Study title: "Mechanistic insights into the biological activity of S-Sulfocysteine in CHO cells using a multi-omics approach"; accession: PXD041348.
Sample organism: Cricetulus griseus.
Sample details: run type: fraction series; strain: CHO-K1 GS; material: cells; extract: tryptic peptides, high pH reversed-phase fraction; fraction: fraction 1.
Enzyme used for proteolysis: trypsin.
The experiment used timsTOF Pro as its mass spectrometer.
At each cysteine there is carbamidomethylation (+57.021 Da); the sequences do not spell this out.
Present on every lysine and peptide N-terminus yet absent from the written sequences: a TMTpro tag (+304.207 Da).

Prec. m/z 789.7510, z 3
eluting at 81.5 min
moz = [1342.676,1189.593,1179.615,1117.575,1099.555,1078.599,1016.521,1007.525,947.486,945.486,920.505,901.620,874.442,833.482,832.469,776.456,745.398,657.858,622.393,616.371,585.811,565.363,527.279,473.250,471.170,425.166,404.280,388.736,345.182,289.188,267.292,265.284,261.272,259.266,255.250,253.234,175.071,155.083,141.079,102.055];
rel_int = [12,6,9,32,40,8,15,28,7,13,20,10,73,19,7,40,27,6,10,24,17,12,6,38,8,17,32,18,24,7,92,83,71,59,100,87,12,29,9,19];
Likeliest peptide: VPDEEAATATASSGPGGNK
Estimated probability: 0.99
Next best: nothing close
Modifications: only the fixed ones | Precursor mass error: +4.3 ppm | Bond coverage: 15 of 18 | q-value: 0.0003 | Precursor neutral mass: 2366.231 Da
What each peak is: 102.055 imm. E; 388.736 y5(2+); 404.280 b1; 471.170 int PDEE; 565.363 y2; 616.371 b3; 622.393 y3; 745.398 b4; 776.456 y5; 833.482 y6; 874.442 b5; 920.505 y7; 945.486 b6; 1007.525 y8; 1016.521 b7; 1078.599 y9; 1099.555 b8-H2O; 1117.575 b8; 1179.615 y10; 1342.676 b11-H2O